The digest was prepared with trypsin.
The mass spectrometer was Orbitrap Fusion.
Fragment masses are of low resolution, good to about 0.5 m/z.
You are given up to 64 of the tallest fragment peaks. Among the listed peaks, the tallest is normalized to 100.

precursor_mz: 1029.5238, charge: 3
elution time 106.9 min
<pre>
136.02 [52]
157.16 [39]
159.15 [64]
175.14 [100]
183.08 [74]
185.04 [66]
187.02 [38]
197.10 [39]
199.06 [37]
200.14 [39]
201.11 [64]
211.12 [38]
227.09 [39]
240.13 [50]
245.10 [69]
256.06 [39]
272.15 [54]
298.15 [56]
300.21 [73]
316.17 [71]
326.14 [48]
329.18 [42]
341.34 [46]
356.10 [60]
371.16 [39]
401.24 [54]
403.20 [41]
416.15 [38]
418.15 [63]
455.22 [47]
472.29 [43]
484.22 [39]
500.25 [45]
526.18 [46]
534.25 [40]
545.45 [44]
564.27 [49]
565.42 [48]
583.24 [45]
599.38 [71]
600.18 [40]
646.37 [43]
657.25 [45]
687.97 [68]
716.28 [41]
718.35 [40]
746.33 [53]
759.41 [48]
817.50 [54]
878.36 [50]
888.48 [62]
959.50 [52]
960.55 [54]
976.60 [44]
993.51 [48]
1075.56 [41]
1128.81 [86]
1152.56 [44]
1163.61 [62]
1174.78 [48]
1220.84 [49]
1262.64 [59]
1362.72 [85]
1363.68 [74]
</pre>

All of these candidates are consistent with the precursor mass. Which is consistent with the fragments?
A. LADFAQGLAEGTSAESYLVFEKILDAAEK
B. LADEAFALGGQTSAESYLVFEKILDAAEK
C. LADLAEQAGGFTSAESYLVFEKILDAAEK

B fits best.

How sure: 98%
Matched peaks: 1128.81 = y21 2+; 300.21 = b3; 185.04 = b2; 418.15 = y4; 888.48 = b9; 1163.61 = y10; 1262.64 = y11; 272.15 = a3; 136.02 = imm. Y; 878.36 = y15 2+; 1220.84 = y23 2+; 759.41 = y7; 500.25 = b5; 646.37 = y6; 718.35 = b7; 157.16 = a2